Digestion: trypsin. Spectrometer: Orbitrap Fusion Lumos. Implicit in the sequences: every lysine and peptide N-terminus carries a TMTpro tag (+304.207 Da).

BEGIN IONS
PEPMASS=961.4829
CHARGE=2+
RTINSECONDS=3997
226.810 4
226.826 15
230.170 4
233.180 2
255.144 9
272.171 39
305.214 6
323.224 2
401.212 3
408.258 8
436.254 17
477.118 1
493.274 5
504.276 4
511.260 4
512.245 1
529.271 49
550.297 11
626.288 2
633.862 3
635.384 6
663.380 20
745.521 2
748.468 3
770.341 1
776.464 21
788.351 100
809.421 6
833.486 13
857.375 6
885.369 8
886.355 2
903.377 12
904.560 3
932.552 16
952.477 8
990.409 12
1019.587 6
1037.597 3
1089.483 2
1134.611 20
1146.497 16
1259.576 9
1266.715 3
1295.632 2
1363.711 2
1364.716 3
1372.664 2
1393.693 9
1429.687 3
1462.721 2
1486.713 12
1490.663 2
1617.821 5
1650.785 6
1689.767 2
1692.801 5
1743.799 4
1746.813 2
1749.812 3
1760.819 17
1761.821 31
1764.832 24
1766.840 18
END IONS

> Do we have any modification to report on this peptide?
Yes, report deamidation on N9.

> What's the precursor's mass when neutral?
A neutral mass of 1920.951 Da follows from (m/z − 1.00728) × 2.

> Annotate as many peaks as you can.
y2-17: 255.14
y2: 272.17
tag ion: 305.21
y3: 401.21
a1: 408.26
b1: 436.25
b2: 493.27
y4-18: 511.26
y4-17: 512.25
y4: 529.27
b3: 550.30
y5-18: 626.29
a4: 635.38
b4: 663.38
a5: 748.47
y7-18: 770.34
b5: 776.46
y7: 788.35
b6: 833.49
y8-18: 885.37
y8-17: 886.36
y8: 903.38
a7: 904.56
b7: 932.55
prec-18(2+): 952.48
y9: 990.41
b8: 1019.59
y10: 1089.48
b9: 1134.61
y11: 1146.50
y12: 1259.58
y13: 1372.66
b12: 1393.69
y14: 1429.69
y15: 1486.71
b14: 1650.79

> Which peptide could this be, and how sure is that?
MGGLLGVSN(+0.98)GSDQEPR (almost certain)